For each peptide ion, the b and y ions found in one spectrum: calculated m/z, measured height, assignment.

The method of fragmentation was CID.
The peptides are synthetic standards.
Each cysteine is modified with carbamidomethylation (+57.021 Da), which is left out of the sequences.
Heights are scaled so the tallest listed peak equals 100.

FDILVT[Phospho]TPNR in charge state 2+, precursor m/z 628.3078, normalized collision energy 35
263.1026 15 b2
289.1619 5 y2
376.1867 57 b3
384.1760 3 y6(2+)
386.2146 64 y3
440.7180 26 y7(2+)
487.2623 40 y4
489.2708 44 b4
497.2601 87 y8(2+)
554.7736 4 y9(2+)
588.3392 86 b5
668.2763 100 y5
767.3447 93 y6
769.3532 4 b6
870.4009 7 b7
880.4288 65 y7
993.5129 15 y8
1081.4966 4 b9
1108.5398 4 y9

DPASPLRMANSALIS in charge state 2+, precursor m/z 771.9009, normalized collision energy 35
371.1561 1 b4
570.7770 1 b11(2+)
604.3301 1 y6
606.2955 14 b12(2+)
662.8375 91 b13(2+)
665.8610 2 y13(2+)
675.3672 1 y7
714.3874 1 y14(2+)
719.3796 100 b14(2+)
737.3940 2 b7
868.4346 1 b8
939.4717 3 b9
1053.5146 3 b10
1140.5466 2 b11
1172.6456 3 y11
1211.5837 5 b12
1324.6678 8 b13

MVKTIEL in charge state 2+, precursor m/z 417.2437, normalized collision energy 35
132.1019 16 y1
231.1162 29 b2
261.1445 6 y2
351.6964 22 b6(2+)
359.2112 2 b3
374.2286 3 y3
460.2588 2 b4
475.2762 3 y4
573.3429 13 b5
603.3712 100 y5
702.4396 90 y6

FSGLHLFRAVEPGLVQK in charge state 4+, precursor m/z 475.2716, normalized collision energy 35
235.1077 4 b2
271.6397 1 b5(2+)
275.1714 1 y2
321.2027 9 y6(2+)
374.2398 7 y3
419.8961 14 b11(3+)
452.9381 2 y12(3+)
487.3239 3 y4
498.6244 6 y13(3+)
536.3191 1 y14(3+)
542.2722 2 b5
544.3453 5 y5
555.3262 66 y15(3+)
564.8193 1 b10(2+)
584.3369 100 y16(3+)
622.3615 6 y11(2+)
629.3406 11 b11(2+)
641.3981 7 y6
678.9036 7 y12(2+)
706.3777 18 b13(2+)
762.9197 6 b14(2+)
812.4539 1 b15(2+)

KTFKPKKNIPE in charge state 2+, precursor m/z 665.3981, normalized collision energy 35
230.1499 2 b2
245.1132 49 y2
358.1973 2 y3
477.2926 1 y8(2+)
486.8031 3 b8(2+)
505.3133 13 b4
543.3452 41 b9(2+)
550.8268 13 y9(2+)
591.8715 25 b10(2+)
600.3351 9 y5
601.3506 26 y10(2+)
602.3661 21 b5
730.4610 2 b6
825.4828 35 y7
858.5560 5 b7
953.5778 8 y8
972.5989 4 b8
1085.6830 100 b9
1100.6462 4 y9
1201.6940 2 y10

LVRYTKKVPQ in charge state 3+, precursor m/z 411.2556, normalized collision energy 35
147.0764 12 y1
185.1341 16 b3(2+)
213.1598 6 b2
236.1499 3 y4(2+)
244.1292 28 y2
266.6657 3 b4(2+)
300.1974 7 y5(2+)
317.1896 3 b5(2+)
343.1976 12 y3
350.7213 7 y6(2+)
369.2609 14 b3
381.2371 12 b6(2+)
432.2529 3 y7(2+)
445.2845 14 b7(2+)
471.2926 13 y4
494.8188 100 b8(2+)
510.3035 35 y8(2+)
532.3242 6 b4
543.3452 33 b9(2+)
559.8376 54 y9(2+)
599.3875 9 y5
633.3719 7 b5
761.4669 6 b6

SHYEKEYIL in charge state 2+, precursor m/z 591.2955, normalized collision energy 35
225.0982 23 b2
245.1860 4 y2
323.1532 3 b5(2+)
388.1616 12 b3
469.2061 11 b7(2+)
517.2042 24 b4
525.7482 100 b8(2+)
537.2919 2 y4
547.7795 9 y8(2+)
645.2991 6 b5
665.3868 4 y5
774.3417 5 b6
794.4294 9 y6
937.4050 13 b7
957.4928 33 y7
1050.4891 8 b8

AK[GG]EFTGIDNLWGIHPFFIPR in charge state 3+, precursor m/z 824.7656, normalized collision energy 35
272.1717 5 y2
314.1823 11 b2
385.2558 5 y3
388.7263 2 y6(2+)
443.2249 18 b3
457.2558 7 y7(2+)
513.7978 2 y8(2+)
532.3242 5 y4
542.3085 8 y9(2+)
545.7618 2 b9(2+)
590.2933 13 b4
602.3038 3 b10(2+)
635.3482 10 y10(2+)
679.3926 6 y5
691.3409 17 b5
695.3435 1 b11(2+)
723.8542 4 b12(2+)
748.9117 45 y12(2+)
776.4454 70 y6
780.3963 2 b13(2+)
806.4252 19 y13(2+)
848.9257 8 b14(2+)
861.4465 10 b7
862.9672 8 y14(2+)
891.4779 35 y15(2+)
897.4521 1 b15(2+)
913.5043 33 y7
942.0018 100 y16(2+)
970.9863 2 b16(2+)
976.4734 7 b8
1015.5359 44 y17(2+)
1026.5884 4 y8
1044.5205 5 b17(2+)
1083.6099 20 y9
1090.5164 3 b9
1101.0625 7 b18(2+)
1149.5890 2 b19(2+)
1203.6005 4 b10
1269.6891 9 y10
1382.7732 1 y11
1389.6797 3 b11
1446.7012 1 b12
1496.8162 2 y12
1559.7853 3 b13
1611.8430 2 y13

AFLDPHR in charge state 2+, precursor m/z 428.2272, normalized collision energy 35
175.1190 5 y1
219.1128 51 b2
312.1779 3 y2
319.1745 36 y5(2+)
332.1969 17 b3
392.7086 17 y6(2+)
409.2306 80 y3
447.2238 25 b4
524.2576 54 y4
637.3416 100 y5
681.3355 7 b6

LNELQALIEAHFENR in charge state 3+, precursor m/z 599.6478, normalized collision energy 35
228.1343 3 b2
289.1619 3 y2
351.6695 3 y5(2+)
357.1768 3 b3
387.1881 3 y6(2+)
451.7094 14 y7(2+)
470.2609 2 b4
508.2514 25 y8(2+)
564.7935 36 y9(2+)
565.2729 16 y4
664.3413 78 y11(2+)
669.3566 3 b6
702.3318 6 y5
720.8834 63 y12(2+)
773.3689 10 y6
785.4046 100 y13(2+)
842.4261 10 y14(2+)
902.4115 5 y7
1015.4955 3 y8

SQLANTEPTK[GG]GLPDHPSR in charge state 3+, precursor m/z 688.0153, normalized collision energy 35
216.0979 9 b2
248.6350 1 y4(2+)
329.1819 11 b3
354.6748 7 y6(2+)
359.2037 5 y3
400.2191 4 b4
439.7276 2 y8(2+)
496.2627 10 y4
514.2620 3 b5
560.7965 2 y9(2+)
611.2896 10 y5
615.3097 3 b6
621.3097 2 b11(2+)
659.8467 34 y11(2+)
677.8517 4 b12(2+)
708.3423 27 y6
724.3680 7 y12(2+)
726.3781 3 b13(2+)
744.3522 3 b7
774.8919 12 y13(2+)
821.4265 1 y7
831.9133 28 y14(2+)
852.4210 2 b15(2+)
867.4319 44 y15(2+)
878.4479 3 y8
923.9739 100 y16(2+)
1354.6962 1 b12

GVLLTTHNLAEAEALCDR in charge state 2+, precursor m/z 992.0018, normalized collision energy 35
290.1459 1 y2
383.2653 4 b4
450.1765 24 y3
475.2769 1 b9(2+)
484.3130 4 b5
563.2606 18 y4
585.3607 4 b6
631.2957 1 y11(2+)
634.2977 53 y5
675.3566 1 b13(2+)
699.8251 17 y12(2+)
710.8752 5 b14(2+)
722.4196 20 b7
750.3490 12 y13(2+)
763.3403 25 y6
767.4172 2 b15(2+)
800.8729 30 y14(2+)
834.3774 65 y7
836.4625 31 b8
847.4326 1 b16(2+)
857.4149 40 y15(2+)
904.9460 34 b17(2+)
913.9569 44 y16(2+)
949.5466 45 b9
963.4200 45 y8
1020.5837 24 b10
1034.4572 83 y9
1147.5413 44 y10
1149.6262 41 b11
1220.6633 18 b12
1261.5841 100 y11
1349.7059 36 b13
1398.6431 68 y12
1420.7430 19 b14
1499.6907 44 y13
1533.8271 17 b15
1600.7384 26 y14
1693.8578 4 b16
1713.8225 5 y15
1808.8848 13 b17

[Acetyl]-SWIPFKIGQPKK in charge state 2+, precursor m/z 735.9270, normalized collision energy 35
316.1292 9 b2
372.2605 6 y3
401.2183 4 b6(2+)
429.2133 6 b3
457.7604 1 b7(2+)
473.2976 1 y8(2+)
486.2711 2 b8(2+)
521.8240 27 y9(2+)
526.2660 1 b4
557.3406 6 y5
578.3661 7 y10(2+)
662.8743 1 b11(2+)
670.4246 10 y6
671.4057 24 y11(2+)
673.3344 3 b5
798.5196 5 y7
914.5134 8 b7
945.5880 5 y8
971.5349 1 b8
1042.6407 100 y9
1099.5935 4 b9
1155.7249 1 y10
1324.7412 4 b11